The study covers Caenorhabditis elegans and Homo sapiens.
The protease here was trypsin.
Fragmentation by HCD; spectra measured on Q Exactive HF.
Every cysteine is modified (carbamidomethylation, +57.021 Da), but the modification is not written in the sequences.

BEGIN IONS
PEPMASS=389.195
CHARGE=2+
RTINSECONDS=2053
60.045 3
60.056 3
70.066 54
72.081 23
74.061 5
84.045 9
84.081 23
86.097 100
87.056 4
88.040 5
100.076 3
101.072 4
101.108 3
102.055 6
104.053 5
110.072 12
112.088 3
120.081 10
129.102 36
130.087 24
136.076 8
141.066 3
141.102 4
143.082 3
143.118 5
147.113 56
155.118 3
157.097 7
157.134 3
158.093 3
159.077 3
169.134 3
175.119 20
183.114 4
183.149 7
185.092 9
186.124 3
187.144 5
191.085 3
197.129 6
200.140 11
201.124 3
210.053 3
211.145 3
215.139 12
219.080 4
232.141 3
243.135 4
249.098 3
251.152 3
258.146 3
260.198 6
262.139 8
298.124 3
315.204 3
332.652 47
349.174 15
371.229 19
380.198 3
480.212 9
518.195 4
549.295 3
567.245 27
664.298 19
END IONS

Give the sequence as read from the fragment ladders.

The neutral mass is 776.375 Da for the 2+ precursor at m/z 389.195.

y ions in order from the C-terminus, measured from water plus a proton (19.018):
y1 147.113: +128.095 = K
y2 262.139: +115.026 = D
y3 349.174: +87.035 = S
y4 480.212: +131.038 = M
y5 567.245: +87.033 = S
y6 664.298: +97.053 = P
What is left from the last y ion to MH+: 113.08 = L/I

The match is LPSMSDK (calculated mass 776.374 Da). Note that the steps do not separate L from I.

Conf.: 0.99
Fragment assignments: L/I immonium (86.097); y1 (147.113); P immonium (70.066); y6^2+ (332.652); y1-18 (129.102); y5 (567.245); y1-17 (130.087); K-17 immonium (84.081); y6 (664.298); y3 (349.174); PS internal (185.092); y4 (480.212); y2 (262.139); a2 (183.149); PS-28 internal (157.097); D immonium (88.040); M immonium (104.053); PSMSD internal (518.195); SM internal (219.080); b2 (211.145); SM-28 internal (191.085); S immonium (60.045); K immonium (101.108)